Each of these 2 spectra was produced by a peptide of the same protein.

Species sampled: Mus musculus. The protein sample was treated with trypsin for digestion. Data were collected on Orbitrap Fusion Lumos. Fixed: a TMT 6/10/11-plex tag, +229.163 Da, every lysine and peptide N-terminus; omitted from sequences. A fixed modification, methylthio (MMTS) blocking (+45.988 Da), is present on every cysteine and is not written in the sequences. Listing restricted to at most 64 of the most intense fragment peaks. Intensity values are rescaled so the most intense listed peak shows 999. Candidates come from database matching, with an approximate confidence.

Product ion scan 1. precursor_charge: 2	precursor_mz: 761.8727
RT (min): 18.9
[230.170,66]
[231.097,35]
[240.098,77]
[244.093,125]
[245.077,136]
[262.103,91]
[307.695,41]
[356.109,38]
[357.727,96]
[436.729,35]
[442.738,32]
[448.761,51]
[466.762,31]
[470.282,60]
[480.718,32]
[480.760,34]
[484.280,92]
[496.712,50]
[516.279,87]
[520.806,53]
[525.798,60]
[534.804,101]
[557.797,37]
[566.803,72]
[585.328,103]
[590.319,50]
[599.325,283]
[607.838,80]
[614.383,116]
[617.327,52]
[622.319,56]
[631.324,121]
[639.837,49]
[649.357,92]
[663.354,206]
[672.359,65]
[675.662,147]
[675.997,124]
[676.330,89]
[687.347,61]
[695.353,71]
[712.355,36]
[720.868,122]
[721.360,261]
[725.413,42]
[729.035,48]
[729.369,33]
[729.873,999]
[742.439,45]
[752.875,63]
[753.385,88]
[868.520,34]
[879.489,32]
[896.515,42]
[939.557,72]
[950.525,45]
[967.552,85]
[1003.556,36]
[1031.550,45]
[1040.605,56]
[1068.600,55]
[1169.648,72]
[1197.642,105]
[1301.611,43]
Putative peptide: IRDQM[Oxidation]AATEQD, 0.99
Annotation: p-CH4SO++ (729.873) | y2-NH3 (245.077) | y2-H2O (244.093) | b9++ (631.324) | b3 (614.383) | b9-CH4SO (1197.642) | y2 (262.103) | b7++ (516.279) | b7-CH4SO (967.552) | b8++ (566.803) | b10++ (695.353) | whole tag (230.170) | b9-H2O++ (622.319) | b8-CH4SO (1068.600) | b7 (1031.550) | b4 (742.439) | b6-CH4SO (896.515) | b4-NH3 (725.413) | b8-H2O++ (557.797) | a7 (1003.556) | b5-NH3++ (436.729) | b6++ (480.760)

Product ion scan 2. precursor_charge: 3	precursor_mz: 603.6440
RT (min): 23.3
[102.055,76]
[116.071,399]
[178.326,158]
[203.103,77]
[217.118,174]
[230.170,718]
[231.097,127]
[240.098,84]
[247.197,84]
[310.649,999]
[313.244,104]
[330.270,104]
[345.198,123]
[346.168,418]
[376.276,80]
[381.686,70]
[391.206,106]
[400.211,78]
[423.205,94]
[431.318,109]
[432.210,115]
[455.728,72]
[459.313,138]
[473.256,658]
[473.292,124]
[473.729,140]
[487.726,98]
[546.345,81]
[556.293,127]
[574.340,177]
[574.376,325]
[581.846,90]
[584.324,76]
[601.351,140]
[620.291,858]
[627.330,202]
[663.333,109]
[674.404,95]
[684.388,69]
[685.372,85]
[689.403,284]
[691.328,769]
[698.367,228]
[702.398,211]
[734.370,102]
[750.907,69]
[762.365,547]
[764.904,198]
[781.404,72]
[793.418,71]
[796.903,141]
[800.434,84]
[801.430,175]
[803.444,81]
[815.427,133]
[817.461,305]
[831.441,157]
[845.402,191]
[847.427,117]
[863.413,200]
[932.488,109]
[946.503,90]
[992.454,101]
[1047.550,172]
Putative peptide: DQM[Oxidation]AATEQDKTP, 0.99
Annotation: b3 (620.291) | b4 (691.328) | whole tag (230.170) | b2 (473.256) | b5 (762.365) | y1 (116.071) | y3 (574.376) | y5 (817.461) | y4 (689.403) | b5-CH4SO (698.367) | QDKT internal (702.398) | b4-CH4SO (627.330) | b6 (863.413) | b6-H2O (845.402) | DKT internal (574.340) | y2 (217.118) | y7 (1047.550) | b10++ (796.903) | QDK internal (601.351) | KT internal (459.313) | b3-CH4SO (556.293) | TE internal (231.097) | DK internal (473.292) | b1 (345.198) | b11++ (847.427) | a4 (663.333) | KT-CO internal (431.318) | a5 (734.370) | b7 (992.454) | y6 (946.503) | y5-NH3 (800.434) | TE-CO internal (203.103) | E immonium (102.055)

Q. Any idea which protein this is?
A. Sarcoplasmic/endoplasmic reticulum calcium ATPase 1 (Atp2a1, Q8R429).

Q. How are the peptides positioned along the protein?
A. IRDQMAATEQD (235-245), DQMAATEQDKTP (237-248).

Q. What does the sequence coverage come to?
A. The sequence coverage is 14 of 994 residues, equal to 1%.